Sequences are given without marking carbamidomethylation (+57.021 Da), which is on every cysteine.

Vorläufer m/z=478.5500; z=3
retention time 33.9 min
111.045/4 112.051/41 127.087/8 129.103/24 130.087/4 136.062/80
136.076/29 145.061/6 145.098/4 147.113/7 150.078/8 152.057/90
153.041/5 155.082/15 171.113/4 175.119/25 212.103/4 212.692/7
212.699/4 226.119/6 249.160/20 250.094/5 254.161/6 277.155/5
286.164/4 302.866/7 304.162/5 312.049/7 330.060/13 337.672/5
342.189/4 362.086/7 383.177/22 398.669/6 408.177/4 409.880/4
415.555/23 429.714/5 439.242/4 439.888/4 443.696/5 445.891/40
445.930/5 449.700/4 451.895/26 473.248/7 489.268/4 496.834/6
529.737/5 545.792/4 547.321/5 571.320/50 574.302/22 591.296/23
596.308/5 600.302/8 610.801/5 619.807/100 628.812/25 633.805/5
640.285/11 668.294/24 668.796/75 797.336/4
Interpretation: PGGARPCS[Phospho]PGLER (almost certain)
Chemical formula: C55H93N20O21PS; Precursor error: -0.1 ppm; Explained intensity: 39%; Cleavages seen: 7 of 12; Protein: Inositol-trisphosphate 3-kinase A (ITPKA, P23677); Residues: 13-25; Protein's organism: Homo sapiens; Measured neutral mass: 1432.628 Da; Order not fixed by the main ion series: A4-R5, P6-S8, P9-L11
Annotated peaks: 127.087: a2+ | 155.082: b2+ | 175.119: y1+ | 212.103: b3+ | 277.155: y5-H2O++ | 286.164: y5++ | 304.162: y2+ | 342.189: GGAR internal | 383.177: b8-H3PO4++ | 439.242: b5+ | 445.891: precursor-H3PO4+++ | 571.320: y5+ | 591.296: y11-H3PO4++ | 619.807: y12-H3PO4++ | 640.285: y11++ | 668.796: y12++

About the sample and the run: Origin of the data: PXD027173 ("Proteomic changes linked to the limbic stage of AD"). The material is from Homo sapiens. Recorded for this sample: material: brain tissue, entorhinal cortex; clinical group: Alzheimer's disease (Braak stage III-IV); extract: Fe(III)-IMAC phosphopeptide enrichment. Protease used: trypsin. The measurements used Q Exactive HF as the mass spectrometer and HCD for fragmentation.